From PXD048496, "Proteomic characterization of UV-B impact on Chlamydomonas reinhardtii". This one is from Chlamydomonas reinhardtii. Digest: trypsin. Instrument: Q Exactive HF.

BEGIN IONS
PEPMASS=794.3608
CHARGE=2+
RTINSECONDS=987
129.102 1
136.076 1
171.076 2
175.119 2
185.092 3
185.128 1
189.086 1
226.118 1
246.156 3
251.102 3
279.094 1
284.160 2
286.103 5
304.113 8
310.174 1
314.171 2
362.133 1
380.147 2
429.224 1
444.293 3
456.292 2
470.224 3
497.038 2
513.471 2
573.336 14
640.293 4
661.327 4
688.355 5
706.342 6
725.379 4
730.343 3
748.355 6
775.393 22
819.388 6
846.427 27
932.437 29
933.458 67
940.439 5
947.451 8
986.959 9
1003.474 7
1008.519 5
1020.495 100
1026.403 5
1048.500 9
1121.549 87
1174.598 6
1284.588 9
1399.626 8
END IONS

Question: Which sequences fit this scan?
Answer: STDYTSSASDEGVLR (firm, 99%)

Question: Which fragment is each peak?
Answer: {"1020.495": "y10", "1121.549": "y11", "933.458": "y9", "846.427": "y8", "775.393": "y7", "573.336": "y5", "1284.588": "y12", "1399.626": "y13", "304.113": "b3", "1003.474": "y10-NH3", "688.355": "y6", "286.103": "b3-H2O", "444.293": "y4", "380.147": "int. TDY", "175.119": "y1", "171.076": "b2-H2O", "136.076": "imm Y", "362.133": "int. TDY-H2O", "189.086": "b2"}

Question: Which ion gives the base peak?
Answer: The peak at m/z 1020.495 belongs to y10, i.e. the last 10 residues (SSASDEGVLR), charge 1+.

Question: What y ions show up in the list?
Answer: y1, y4, y5, y6, y7, y8, y9, y10, y11, y12 and y13.

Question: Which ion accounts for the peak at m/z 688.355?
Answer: m/z 688.355, ion y6, the last 6 residues (DEGVLR), charge 1+.

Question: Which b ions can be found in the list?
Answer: b2 and b3.